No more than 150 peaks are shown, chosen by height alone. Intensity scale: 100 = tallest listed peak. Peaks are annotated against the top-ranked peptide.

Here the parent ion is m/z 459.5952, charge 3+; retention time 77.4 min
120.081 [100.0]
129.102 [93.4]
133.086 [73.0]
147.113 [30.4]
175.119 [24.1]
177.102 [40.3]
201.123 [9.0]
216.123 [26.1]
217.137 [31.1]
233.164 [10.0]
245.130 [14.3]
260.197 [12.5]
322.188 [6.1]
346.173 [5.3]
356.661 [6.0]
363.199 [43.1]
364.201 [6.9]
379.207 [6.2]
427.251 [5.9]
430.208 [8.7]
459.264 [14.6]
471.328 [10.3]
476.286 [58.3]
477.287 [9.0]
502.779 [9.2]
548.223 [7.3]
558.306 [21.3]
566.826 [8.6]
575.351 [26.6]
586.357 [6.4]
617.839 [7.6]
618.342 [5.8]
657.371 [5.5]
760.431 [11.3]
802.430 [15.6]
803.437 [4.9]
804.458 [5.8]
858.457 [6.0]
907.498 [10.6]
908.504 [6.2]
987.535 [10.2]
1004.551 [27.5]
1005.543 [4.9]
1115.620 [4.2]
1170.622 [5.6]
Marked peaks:
immonium F	120.081
y4	476.286
y3	363.199
a2	217.137
y9	1004.551
y5	575.351
y1	175.119
b7	802.430
b2	245.130
y7	760.431
y8	907.498
y9²⁺	502.779
internal-IS	201.123
y4 isotope	477.287
internal-PFGQ	430.208
y10²⁺	566.826
y3 isotope	364.201
y8 isotope	908.504
y3-NH3	346.173
b7 isotope	803.437
y10-NH3	1115.620
Rank 1: MLKPFGQVISTR
Assignment confidence: confident
Modified residues: none
Chemical formula: C62H105N17O16S
Theoretical neutral mass: 1375.7646 Da
Cleavages seen: 8 of 11
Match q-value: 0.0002
Precursor neutral mass: 1375.764 Da
Peptide ends: one end was not made by the enzyme

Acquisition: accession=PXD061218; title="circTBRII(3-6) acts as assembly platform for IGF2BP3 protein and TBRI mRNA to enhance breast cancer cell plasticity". In terms of species, the sample is from Homo sapiens. The protein sample was treated with trypsin for digestion. For these measurements the instrument was Orbitrap Exploris 480 and fragmentation was done by HCD.